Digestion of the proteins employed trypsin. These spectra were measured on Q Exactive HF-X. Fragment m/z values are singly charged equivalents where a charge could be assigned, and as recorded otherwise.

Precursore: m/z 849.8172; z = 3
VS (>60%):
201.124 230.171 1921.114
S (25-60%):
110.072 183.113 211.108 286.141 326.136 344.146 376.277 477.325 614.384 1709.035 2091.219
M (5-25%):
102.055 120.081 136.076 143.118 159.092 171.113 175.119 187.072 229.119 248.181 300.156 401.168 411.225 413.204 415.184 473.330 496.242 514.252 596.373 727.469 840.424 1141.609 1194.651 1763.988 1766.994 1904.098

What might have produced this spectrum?
- EVDIGIPDATGRLEILQIHTK(+229.16) 99%

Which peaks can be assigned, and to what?
y1 +K(+229.16) (376.28), y2 +T (477.33), y3 +H (614.38), y4 +I (727.47), y13 (1709.04), y15 +PD (1921.11), y17 +GI (2091.22), b2 +EV (229.12), b3 +D (344.15), b5 +IG (514.25), y3-H2O (596.37), y15-NH3 (1904.10), b2-H2O (211.11), b3-H2O (326.14), b5-H2O (496.24), a1 (102.06), a2 (201.12), int. IG-CO (143.12), int. IG (171.11), int. DA (187.07), int. DIG (286.14), H immonium (110.07), intact tag (230.17)

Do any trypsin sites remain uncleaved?
The chain stayed uncut after R12, which makes 1.

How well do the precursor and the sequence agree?
m/z calculated: 849.8163. Resulting error: +1.1 ppm.

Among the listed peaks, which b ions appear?
b2, b3 and b5.